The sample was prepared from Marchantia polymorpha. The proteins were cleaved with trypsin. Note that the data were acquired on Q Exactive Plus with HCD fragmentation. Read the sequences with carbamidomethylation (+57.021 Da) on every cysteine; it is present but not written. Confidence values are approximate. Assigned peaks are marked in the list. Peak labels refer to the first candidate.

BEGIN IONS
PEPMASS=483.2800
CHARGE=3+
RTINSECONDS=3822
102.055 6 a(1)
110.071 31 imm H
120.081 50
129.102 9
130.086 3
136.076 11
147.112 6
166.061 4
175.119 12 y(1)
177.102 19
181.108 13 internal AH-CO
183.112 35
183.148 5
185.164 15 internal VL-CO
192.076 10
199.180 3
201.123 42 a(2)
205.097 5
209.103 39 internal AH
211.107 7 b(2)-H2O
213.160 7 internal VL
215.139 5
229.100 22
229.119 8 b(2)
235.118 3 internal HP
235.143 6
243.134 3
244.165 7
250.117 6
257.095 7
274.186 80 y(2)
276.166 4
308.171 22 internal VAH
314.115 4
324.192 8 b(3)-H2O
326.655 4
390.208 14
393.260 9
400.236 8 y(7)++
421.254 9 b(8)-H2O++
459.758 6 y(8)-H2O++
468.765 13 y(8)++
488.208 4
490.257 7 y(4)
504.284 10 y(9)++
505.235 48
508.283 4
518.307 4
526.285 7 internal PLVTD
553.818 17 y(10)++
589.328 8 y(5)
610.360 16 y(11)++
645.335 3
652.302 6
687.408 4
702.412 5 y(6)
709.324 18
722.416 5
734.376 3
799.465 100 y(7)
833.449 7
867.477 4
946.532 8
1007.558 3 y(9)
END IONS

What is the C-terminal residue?
R = arginine.

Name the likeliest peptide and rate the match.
{"EVLVAHPLVTDVR": "confident"}